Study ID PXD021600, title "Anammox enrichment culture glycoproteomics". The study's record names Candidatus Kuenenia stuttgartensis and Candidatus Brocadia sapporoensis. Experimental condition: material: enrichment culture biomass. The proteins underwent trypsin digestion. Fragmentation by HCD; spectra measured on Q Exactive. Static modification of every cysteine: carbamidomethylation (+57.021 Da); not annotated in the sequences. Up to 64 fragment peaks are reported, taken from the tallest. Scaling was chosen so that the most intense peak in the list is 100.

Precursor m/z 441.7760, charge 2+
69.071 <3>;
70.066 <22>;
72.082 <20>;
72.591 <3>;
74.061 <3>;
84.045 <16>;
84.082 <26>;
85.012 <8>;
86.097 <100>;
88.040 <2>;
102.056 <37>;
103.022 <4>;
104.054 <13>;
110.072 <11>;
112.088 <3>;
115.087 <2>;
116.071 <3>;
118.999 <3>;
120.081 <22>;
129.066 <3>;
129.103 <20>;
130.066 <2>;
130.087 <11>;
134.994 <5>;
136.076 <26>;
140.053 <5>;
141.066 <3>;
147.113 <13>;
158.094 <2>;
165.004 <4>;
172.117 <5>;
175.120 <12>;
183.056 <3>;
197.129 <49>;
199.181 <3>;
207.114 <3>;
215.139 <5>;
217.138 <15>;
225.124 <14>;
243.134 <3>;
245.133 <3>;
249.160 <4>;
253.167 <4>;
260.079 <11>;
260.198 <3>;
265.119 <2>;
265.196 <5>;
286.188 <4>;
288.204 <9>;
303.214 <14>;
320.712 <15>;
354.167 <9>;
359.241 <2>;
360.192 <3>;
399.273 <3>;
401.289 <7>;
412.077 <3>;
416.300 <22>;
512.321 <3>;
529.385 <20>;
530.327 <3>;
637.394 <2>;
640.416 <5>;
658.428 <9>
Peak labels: y1 +K 147.113, y2 +R 303.214, y3 +L 416.300, y4 +L 529.385, y4++ 265.196, y5 +E 658.428, b2 +[-17.0265]-QL 225.124, b3 +E 354.167, y1-H2O 129.103, y1-NH3 130.087, y2-NH3 286.188, y3-NH3 399.273, y5-H2O 640.416, y5-H2O++ 320.712, b2-H2O 207.114, a1 84.045, a2 197.129, LE-CO internal 215.139, LE internal 243.134, ELLR internal 512.321, K-NH3 immonium 84.082, L/I immonium 86.097, E immonium 102.056, R-NH3 immonium 112.088
Candidates, best first: {"[-17.0265]-QLELLRK": "highly likely, 95%"}
Elemental formula: C40H71N11O11 | Mass error: +4.5 ppm | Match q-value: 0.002 | Precursor neutral mass: 881.537 Da | Residues the ladder does not order: Q1-L2